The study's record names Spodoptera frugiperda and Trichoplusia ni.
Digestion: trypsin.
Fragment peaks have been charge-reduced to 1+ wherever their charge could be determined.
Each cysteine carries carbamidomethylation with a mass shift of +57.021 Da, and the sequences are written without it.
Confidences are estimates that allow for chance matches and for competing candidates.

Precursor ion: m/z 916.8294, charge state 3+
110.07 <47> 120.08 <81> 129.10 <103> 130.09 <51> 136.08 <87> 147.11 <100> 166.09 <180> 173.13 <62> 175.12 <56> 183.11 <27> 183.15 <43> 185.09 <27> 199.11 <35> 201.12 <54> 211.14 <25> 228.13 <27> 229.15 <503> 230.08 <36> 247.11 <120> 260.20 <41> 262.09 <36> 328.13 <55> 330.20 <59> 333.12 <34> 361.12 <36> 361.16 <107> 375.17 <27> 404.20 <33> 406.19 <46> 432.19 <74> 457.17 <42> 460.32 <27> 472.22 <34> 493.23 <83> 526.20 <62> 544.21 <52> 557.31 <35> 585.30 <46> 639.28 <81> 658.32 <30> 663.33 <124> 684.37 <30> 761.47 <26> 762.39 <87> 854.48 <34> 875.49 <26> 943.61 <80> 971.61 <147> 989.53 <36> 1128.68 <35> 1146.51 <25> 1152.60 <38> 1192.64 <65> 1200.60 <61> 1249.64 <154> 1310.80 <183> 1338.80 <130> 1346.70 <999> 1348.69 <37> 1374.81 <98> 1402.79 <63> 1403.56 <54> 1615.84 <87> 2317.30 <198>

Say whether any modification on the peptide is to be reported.
Yes. The peptide carries the following: oxidation on M2.

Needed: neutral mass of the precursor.
Subtract 1.00728 from the m/z and multiply the result by 3: 2747.466 Da.

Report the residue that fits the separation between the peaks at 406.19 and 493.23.
A difference of 87.04 is observed; it matches serine (S), residue mass 87.03.

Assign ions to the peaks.
- 147.11: y1 +K
- 406.19: y4 +SGD
- 493.23: y5 +S
- 663.33: y7 +GI
- 762.39: y8 +V
- 875.49: y9 +I
- 989.53: y10 +N
- 1152.60: y11 +Y
- 1249.64: y12 +P
- 1346.70: y13 +P
- 2317.30: y22
- 247.11: b2 +VM(ox)
- 361.16: b3 +N
- 432.19: b4 +A
- 1192.64: b11
- 1402.79: b13 +PI
- 129.10: y1-H2O
- 130.09: y1-NH3
- 183.11: b2-CH4SO
- 1338.80: b13-CH4SO
- 404.20: a4
- 173.13: int(SL-CO)
- 183.15: int(PL-CO)
- 185.09: int(PS)
- 201.12: int(SL)
- 211.14: int(PL)
- 228.13: int(NI)
- 262.09: int(M(ox)N)
- 333.12: int(M(ox)NA)
- 375.17: int(PYN)
- 472.22: int(PPYN)
- 585.30: int(PPYNI)
- 684.37: int(PPYNIV)
- 136.08: imm. Y

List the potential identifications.
- VM(ox)NAPPLRPSLPIPPYNIVGISSGDK (prob. 99%)